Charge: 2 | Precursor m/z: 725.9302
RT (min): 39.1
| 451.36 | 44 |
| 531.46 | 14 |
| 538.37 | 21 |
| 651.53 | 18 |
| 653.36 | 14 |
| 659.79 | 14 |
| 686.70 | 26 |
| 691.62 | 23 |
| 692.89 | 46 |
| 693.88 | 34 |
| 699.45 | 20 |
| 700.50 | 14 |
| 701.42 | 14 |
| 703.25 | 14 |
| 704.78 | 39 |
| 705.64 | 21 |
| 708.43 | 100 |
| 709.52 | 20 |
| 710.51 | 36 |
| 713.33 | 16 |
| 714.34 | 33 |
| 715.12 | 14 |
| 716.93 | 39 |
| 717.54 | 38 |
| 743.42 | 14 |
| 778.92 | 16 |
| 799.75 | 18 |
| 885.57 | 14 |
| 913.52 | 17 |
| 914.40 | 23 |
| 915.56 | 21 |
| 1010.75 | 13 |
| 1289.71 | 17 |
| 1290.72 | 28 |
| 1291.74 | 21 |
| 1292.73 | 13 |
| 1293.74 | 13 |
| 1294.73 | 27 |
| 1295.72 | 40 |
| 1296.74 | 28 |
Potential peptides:
1. [TMTpro]-NFSFLSK[TMTpro]	99%
Formula: C56[13C]14H109N11[15N]4O17
Theoretical neutral mass: 1449.8477 Da
Cleavages seen: 5 of 6
Identified fragments:
451.36  y1+ +K[TMTpro]
651.53  y3+ +LS
885.57  y5+ +SF
653.36  b3+ +[TMTpro]-NFS
913.52  b5+ +FL
538.37  y2+ or a2+
716.93  precursor-H2O++

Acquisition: The material is from Homo sapiens. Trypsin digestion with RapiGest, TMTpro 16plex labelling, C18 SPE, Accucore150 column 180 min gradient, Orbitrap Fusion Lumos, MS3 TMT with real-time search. Experimental condition: strain: HEK293T; material: cultured cells; extract: AHA-labelled newly synthesized proteins, streptavidin enrichment. Proteolysis: trypsin. Setup: Orbitrap Fusion Lumos, CID. Expect fragment mass errors of up to 0.5 m/z.